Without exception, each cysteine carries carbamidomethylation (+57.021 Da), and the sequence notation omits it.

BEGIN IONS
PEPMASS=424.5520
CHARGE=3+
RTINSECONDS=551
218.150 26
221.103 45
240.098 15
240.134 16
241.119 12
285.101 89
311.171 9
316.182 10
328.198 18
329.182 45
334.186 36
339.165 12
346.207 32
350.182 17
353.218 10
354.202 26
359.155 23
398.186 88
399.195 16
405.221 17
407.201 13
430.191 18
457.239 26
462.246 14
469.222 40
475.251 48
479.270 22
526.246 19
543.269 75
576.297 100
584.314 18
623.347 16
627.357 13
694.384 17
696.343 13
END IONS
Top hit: M(ox)HLAGK(ac)TEQAK (99%)
Modified residues: oxidation on M1 and acetylation on K6; Chemical formula: C53H90N16O18S; Calculated monoisotopic mass: 1270.6340 Da; Mass error: +0.2 ppm; Share of listed intensity explained: 69%; Protein's organism: Homo sapiens; Stretches of unproven order: M1-H2, A10-K11
What each peak is: y2+ at 218.15 | y3+ at 346.21 | y4+ at 475.25 | y5+ at 576.30 | b2+ at 285.10 | b3+ at 398.19 | b4+ at 469.22 | b5+ at 526.25 | b6+ at 696.34 | y3-H2O+ at 328.20 | y3-NH3+ at 329.18 | y4-H2O+ at 457.24 | b2-CH4SO+ at 221.10 | b3-CH4SO+ at 334.19 | b4-CH4SO+ at 405.22 | b5-CH4SO+ at 462.25 | int. TEQ at 359.16 | int. TEQA at 430.19

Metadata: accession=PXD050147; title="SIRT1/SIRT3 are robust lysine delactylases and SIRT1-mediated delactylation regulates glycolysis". The sample was sourced from Homo sapiens. Recorded for this sample: strain: HepG2; material: cells; health: hepatoblastoma; genotype: wild type; extract: lysine acetylation peptide enrichment (pan anti-Kac). Digested with trypsin. Precursors were fragmented using HCD; instrument: Q Exactive HF.